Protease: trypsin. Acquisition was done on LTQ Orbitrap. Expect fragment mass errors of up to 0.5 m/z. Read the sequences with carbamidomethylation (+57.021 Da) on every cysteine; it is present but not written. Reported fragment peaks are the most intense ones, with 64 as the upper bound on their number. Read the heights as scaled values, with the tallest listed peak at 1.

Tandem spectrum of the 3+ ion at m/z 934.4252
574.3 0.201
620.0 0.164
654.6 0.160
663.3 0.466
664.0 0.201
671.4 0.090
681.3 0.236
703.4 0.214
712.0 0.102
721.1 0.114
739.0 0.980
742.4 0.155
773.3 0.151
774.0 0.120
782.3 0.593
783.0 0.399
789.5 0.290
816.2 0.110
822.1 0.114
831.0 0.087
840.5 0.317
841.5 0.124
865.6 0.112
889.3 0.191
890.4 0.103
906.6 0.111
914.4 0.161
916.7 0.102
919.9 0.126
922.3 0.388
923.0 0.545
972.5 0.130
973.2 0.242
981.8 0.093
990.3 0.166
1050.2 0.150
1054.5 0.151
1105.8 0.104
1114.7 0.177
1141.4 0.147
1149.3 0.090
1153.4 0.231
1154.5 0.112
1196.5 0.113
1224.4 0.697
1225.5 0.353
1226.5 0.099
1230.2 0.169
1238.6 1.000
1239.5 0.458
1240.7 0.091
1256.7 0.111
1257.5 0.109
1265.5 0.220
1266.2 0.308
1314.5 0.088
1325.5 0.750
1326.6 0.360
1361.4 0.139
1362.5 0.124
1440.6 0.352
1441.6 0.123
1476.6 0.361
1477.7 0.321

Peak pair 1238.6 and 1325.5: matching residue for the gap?
Measured gap 86.9 versus residue mass 87.0: a match to serine (S).

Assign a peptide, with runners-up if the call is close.
#1 RECPQAFTYAHDSPSLTHECAAPR - 99%

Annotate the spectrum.
1238.6: y11+
739.0: b12++
1325.5: y12+
1224.4: b10+
782.3: b13++
663.3: y12++
1239.5: y11+ 13C
1476.6: b12+
1326.6: y12+ 13C
1225.5: b10+ 13C
1440.6: y13+
1477.7: b12+ 13C
840.5: y7+
789.5: y14++
1153.4: b9+
1265.5: b22++
703.4: y6+
574.3: y5+
889.3: b7+
1114.7: b19++
1230.2: b21++
990.3: b8+
620.0: y11++
742.4: b6+
773.3: b13-H2O++
1054.5: y9+
1050.2: b18++
1141.4: y10+
1361.4: b11+
972.5: b8-H2O+ or b17-H2O++
841.5: y7+ 13C
1362.5: b11+ 13C
1441.6: y13+ 13C
721.1: y13++
1154.5: b9+ 13C
906.6: y16++
1256.7: b22-H2O++
890.4: b7+ 13C
981.8: b17++
671.4: b5+
831.0: b14++

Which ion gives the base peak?
The peak at m/z 1238.6 is y11+: the last 11 residues (PSLTHECAAPR), charge 1+.